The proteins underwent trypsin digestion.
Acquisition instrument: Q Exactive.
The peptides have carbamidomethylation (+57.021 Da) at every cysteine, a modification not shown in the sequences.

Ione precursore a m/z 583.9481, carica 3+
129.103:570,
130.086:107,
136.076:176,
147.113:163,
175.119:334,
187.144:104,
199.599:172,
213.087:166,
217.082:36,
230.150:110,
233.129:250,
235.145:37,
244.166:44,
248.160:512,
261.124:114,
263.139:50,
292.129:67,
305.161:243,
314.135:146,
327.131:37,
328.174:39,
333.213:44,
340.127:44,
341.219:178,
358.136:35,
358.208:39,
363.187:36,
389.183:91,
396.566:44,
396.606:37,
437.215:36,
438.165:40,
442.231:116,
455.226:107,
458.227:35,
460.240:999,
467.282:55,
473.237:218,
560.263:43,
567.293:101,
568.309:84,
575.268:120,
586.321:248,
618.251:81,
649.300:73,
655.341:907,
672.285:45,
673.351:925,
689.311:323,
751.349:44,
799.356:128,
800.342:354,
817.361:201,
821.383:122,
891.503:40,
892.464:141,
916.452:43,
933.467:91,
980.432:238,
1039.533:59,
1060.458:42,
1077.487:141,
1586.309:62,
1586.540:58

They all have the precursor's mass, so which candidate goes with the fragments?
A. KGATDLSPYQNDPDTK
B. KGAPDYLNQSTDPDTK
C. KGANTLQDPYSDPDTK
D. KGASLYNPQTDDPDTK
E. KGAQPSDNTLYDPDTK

KGATDLSPYQNDPDTK, listed as A. Per candidate, the matched b and y ions number 14 for A, 5 for B, 5 for C, 5 for D and 5 for E.

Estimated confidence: firm
Fragment matches:
ion	m/z
y1-H2O	129.103
y1-NH3	130.086
imm(Y)	136.076
y1	147.113
DP internal	213.087
TD internal	217.082
y2-H2O	230.150
PY-CO internal	233.129
y2	248.160
PY internal	261.124
YQ internal	292.129
PDT internal	314.135
NDP internal	327.131
b7-H2O(2+)	328.174
QND internal	358.136
b4	358.208
y3	363.187
PYQ internal	389.183
y4-H2O	442.231
b5-H2O	455.226
b9-H2O(2+)	458.227
y4	460.240
b5	473.237
b6-H2O	568.309
y5	575.268
b6	586.321
PYQND internal	618.251
b7-H2O	655.341
y6-NH3	672.285
b7	673.351
y6	689.311
y7-H2O	799.356
y7-NH3	800.342
y7	817.361
b9	933.467
y8	980.432
y9-NH3	1060.458
y9	1077.487